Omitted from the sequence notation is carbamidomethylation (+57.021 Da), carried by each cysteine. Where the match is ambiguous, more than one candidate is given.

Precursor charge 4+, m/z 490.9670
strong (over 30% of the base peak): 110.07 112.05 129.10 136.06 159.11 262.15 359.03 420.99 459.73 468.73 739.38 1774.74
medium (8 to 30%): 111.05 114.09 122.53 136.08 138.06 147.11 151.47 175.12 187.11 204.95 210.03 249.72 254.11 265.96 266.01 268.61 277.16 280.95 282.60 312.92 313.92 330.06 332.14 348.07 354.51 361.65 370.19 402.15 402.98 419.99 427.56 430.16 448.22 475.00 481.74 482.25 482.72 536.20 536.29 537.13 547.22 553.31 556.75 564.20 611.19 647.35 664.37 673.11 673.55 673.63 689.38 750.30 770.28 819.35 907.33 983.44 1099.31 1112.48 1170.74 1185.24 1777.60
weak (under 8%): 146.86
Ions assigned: 147.11 (y1) | 553.31 (y4) | 277.16 (y4++) | 739.38 (y6) | 370.19 (y6++) | 983.44 (y8) | 1112.48 (y9) | 556.75 (y9++) | 819.35 (y13++) | 1774.74 (y14) | 187.11 (b2) | 750.30 (b6) | 547.22 (b9++) | 129.10 (y1-H2O) | 536.29 (y4-NH3) | 159.11 (a2) | 564.20 (int. HCEH) | 110.07 (immonium H) | 136.08 (immonium Y)
Likeliest peptide: SVHCEHVEDEGESRYK
Confidence: confident, 99%
Calculated monoisotopic mass: 1959.8381 Da | Cleavages seen: 9 of 15 | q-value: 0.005 | Order not shown by the fragments: S1-V2, C4-H6, G11-E12, S13-Y15

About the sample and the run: Sample organism: Homo sapiens. The sample: strain: HEK293T; material: cell lysate pulldown; extract: neutravidin affinity pulldown. Protease used: trypsin. These spectra were measured on Orbitrap Exploris 480. Multiply charged fragments may be listed at their singly charged m/z, since the data were charge-deconvoluted.